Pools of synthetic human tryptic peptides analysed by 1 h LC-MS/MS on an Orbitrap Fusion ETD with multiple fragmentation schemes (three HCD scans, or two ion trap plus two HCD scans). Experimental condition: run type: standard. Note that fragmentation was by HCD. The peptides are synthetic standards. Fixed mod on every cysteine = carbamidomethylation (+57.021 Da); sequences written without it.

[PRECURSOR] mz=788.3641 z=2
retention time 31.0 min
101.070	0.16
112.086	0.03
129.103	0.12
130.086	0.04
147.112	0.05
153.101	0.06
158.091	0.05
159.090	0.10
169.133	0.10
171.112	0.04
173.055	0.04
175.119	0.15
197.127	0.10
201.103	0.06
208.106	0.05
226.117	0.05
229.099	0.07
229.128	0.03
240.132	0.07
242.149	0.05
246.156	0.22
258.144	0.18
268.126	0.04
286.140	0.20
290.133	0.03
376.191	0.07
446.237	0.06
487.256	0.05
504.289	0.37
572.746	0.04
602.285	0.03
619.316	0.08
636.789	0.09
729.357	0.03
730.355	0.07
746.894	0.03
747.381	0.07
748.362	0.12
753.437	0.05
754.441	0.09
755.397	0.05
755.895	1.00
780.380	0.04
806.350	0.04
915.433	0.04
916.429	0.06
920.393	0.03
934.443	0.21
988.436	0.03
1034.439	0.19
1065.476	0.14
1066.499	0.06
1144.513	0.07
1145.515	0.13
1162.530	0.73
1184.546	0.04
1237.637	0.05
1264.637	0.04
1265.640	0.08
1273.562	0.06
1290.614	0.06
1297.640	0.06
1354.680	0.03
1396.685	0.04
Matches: {"DGIQPMWEDSRNK": "near certain, 99%"}
PTMs: none
Molecular formula: C66H102N20O23S
Precursor mass error: -0.7 ppm
Share of listed intensity explained: 53%
Cleavages seen: 9 of 12
Residues the ladder does not order: D1-G2, S10-N12
Marked peaks:
147.112: y1 +K
504.289: y4 +SRN
619.316: y5 +D
748.362: y6 +E
934.443: y7 +W
1065.476: y8 +M
1162.530: y9 +P
1290.614: y10 +Q
173.055: b2 +DG
286.140: b3 +I
129.103: y1-H2O
130.086: y1-NH3
487.256: y4-NH3
602.285: y5-NH3
730.355: y6-H2O
916.429: y7-H2O
1144.513: y9-H2O
1145.515: y9-NH3
1273.562: y10-NH3
636.789: y10-H2O 2+
268.126: b3-H2O
258.144: a3
171.112: GI internal
201.103: PM-CO internal
226.117: QP internal
229.099: PM internal
242.149: IQ internal
101.070: immonium Q
112.086: immonium R-NH3
159.090: immonium W